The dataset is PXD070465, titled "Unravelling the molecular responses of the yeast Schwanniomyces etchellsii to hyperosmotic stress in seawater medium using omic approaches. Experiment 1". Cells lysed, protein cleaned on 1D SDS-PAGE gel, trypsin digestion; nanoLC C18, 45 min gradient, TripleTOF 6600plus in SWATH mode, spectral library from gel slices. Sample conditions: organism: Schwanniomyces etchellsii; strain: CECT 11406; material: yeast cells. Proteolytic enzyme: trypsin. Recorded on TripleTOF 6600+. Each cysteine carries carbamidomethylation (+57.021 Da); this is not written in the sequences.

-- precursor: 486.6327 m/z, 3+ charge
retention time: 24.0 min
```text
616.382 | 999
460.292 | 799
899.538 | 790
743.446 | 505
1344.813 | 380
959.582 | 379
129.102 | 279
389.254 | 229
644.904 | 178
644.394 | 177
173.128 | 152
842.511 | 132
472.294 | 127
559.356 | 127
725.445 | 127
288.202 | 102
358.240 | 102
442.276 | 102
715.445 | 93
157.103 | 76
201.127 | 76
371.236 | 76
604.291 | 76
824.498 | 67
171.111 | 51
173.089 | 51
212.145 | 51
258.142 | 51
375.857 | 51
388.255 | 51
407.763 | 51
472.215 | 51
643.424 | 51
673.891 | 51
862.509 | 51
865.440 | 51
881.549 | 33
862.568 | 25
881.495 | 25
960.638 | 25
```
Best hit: LGSLKPFVGVATLR
Chance of being right: 99%
Modified residues: none | Monoisotopic mass: 1456.8766 Da | Bond coverage: 12 of 13 | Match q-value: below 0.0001 | Neutral mass: 1456.876 Da | Residues whose order the peaks leave open: L13-R14
Assignments:
```text
616.382 | 999 <y6>
460.292 | 799 <y4>
899.538 | 790 <b9>
743.446 | 505 <b7>
1344.813 | 380 <y13>
959.582 | 379 <y9>
129.102 | 279 <n/a>
389.254 | 229 <y3>
644.904 | 178 <n/a>
644.394 | 177 <y12++>
173.128 | 152 <n/a>
842.511 | 132 <b8>
472.294 | 127 <int. KPFV>
559.356 | 127 <y5>
725.445 | 127 <b7-H2O>
288.202 | 102 <y2>
358.240 | 102 <n/a>
442.276 | 102 <y4-H2O>
715.445 | 93 <y7>
157.103 | 76 <n/a>
201.127 | 76 <n/a>
371.236 | 76 <b4>
604.291 | 76 <n/a>
824.498 | 67 <b8-H2O>
171.111 | 51 <b2>
173.089 | 51 <n/a>
212.145 | 51 <n/a>
258.142 | 51 <b3>
375.857 | 51 <n/a>
388.255 | 51 <n/a>
407.763 | 51 <n/a>
472.215 | 51 <n/a>
643.424 | 51 <n/a>
673.891 | 51 <n/a>
862.509 | 51 <y8>
865.440 | 51 <n/a>
881.549 | 33 <n/a>
862.568 | 25 <n/a>
881.495 | 25 <n/a>
960.638 | 25 <n/a>
```